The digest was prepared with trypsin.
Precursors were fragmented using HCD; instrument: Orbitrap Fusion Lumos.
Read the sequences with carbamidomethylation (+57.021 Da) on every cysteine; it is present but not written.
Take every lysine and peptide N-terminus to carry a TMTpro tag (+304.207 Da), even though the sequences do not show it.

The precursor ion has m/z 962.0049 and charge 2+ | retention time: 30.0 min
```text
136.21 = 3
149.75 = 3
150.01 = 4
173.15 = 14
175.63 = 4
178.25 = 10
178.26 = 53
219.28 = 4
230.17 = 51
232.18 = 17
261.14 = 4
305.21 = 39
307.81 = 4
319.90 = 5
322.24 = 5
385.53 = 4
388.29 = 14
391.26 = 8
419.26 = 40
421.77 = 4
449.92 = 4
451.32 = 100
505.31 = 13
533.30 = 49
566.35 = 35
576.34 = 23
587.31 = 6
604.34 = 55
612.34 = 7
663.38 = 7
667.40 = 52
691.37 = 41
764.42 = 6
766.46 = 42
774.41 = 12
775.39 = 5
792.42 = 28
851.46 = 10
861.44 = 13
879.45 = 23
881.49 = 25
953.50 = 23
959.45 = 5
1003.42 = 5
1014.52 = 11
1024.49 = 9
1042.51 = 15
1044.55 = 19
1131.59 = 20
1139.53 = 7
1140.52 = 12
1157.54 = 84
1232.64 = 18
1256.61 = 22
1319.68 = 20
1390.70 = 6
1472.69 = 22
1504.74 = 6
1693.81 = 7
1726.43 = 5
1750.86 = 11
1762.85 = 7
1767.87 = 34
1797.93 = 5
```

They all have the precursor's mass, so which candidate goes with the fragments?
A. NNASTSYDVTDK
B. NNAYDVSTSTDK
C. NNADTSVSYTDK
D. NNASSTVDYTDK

(A)

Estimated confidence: confident
Ion assignments:
y(1) 451.32
b(8) 1157.54
b(3) 604.34
y(3) 667.40
b(2) 533.30
y(4) 766.46
b(4) 691.37
b(1) 419.26
whole tag 305.21
y(2) 566.35
b(5) 792.42
y(5) 881.49
parent-NH3^2 953.50
a(3) 576.34
b(6) 879.45
b(9) 1256.61
b(11) 1472.69
y(9) 1319.68
y(7) 1131.59
y(6) 1044.55
y(8) 1232.64
b(7) 1042.51
b(6)-H2O 861.44
a(2) 505.31
b(8)-NH3 1140.52
b(5)-H2O 774.41
a(7) 1014.52
a(6) 851.46
b(7)-H2O 1024.49
a(1) 391.26
a(4) 663.38
b(8)-H2O 1139.53
y(11) 1504.74
a(5) 764.42
b(3)-NH3 587.31
y(10) 1390.70
b(5)-NH3 775.39